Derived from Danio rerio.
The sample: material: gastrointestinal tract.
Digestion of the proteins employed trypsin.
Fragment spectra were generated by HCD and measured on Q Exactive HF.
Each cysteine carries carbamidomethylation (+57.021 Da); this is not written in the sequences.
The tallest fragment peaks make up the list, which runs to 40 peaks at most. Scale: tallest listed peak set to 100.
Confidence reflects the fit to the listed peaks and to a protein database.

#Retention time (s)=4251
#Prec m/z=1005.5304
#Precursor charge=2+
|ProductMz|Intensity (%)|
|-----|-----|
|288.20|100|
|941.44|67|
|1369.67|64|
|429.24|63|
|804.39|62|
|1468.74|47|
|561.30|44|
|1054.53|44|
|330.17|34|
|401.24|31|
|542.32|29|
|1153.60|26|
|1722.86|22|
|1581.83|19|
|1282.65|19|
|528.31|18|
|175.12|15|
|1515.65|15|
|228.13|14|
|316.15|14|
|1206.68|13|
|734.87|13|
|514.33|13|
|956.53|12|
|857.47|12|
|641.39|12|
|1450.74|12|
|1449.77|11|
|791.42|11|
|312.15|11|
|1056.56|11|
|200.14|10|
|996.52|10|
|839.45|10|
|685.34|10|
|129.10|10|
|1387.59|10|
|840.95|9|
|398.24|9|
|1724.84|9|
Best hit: LTDVIVSEVLHGADGTDIR (near certain)
PTMs: none
Chemical formula: C86H144N24O31
Precursor mass error: +1.6 ppm
Backbone bonds with an ion: 12 of 18
From protein: N-acetyltaurine hydrolase (pter, Q0P3Z2)
Observed mass: 2009.046 Da
Peak annotations: 175.12 y1, 288.20 y2, 312.15 b3-H2O, 316.15 int. TDV, 330.17 b3, 401.24 a4, 429.24 b4, 514.33 a5, 542.32 b5, 561.30 y5, 641.39 b6, 685.34 y13^2+, 734.87 y14^2+, 791.42 y15^2+, 804.39 y8, 839.45 b8-H2O, 840.95 y16^2+, 857.47 b8, 941.44 y9, 956.53 b9, 996.52 precursor-H2O^2+, 1054.53 y10, 1153.60 y11, 1206.68 b11, 1282.65 y12, 1369.67 y13, 1449.77 b14, 1450.74 y14-H2O, 1468.74 y14, 1581.83 y15, 1722.86 b17